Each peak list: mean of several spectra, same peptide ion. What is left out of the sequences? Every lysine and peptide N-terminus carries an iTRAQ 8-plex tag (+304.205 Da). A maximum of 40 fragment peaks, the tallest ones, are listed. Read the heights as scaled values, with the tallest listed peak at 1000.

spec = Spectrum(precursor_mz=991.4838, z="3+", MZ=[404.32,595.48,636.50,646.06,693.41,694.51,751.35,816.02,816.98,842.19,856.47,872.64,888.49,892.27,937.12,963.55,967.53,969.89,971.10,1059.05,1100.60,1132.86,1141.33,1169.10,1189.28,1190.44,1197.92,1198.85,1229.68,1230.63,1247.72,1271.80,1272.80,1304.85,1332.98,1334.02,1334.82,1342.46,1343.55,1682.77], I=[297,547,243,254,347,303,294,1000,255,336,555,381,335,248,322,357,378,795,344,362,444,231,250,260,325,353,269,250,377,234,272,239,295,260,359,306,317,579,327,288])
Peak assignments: b11++ = 816.02, y12+ = 1342.46, y8+ = 856.47, b7++ = 595.48, y10+ = 1100.60, b12++ = 872.64, y11+ = 1229.68, b15++ = 1059.05, y7+ = 693.41, y15++ = 842.19, b5+ = 888.49, y12+ isotope = 1343.55, b13++ = 937.12, b1+ = 404.32, b8-H2O+ = 1272.80, b4+ = 751.35, y15+ = 1682.77, b18++ = 1197.92, b17++ = 1169.10, b8++ = 646.06, y16++ = 892.27, y6+ = 636.50, y11+ isotope = 1230.63
Plausible peptides: {"VTVFHWDTPQDLEDEYGGFLSGR": "99%"}
Modified residues: only the fixed ones
Formula: C128[13C]7H194N33[15N]O42
Monoisotopic mass: 2971.4295 Da
Intensity explained: 61%
Bonds covered: 12 of 22
From protein: Beta-D-glucopyranosyl abscisate beta-glucosidase (BGLU18, Q9SE50)
Position in protein: 157-179
Organism: Arabidopsis thaliana

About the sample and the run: Organism(s): Arabidopsis thaliana. Fragmented using CID. Fragment m/z values are accurate only to about 0.5.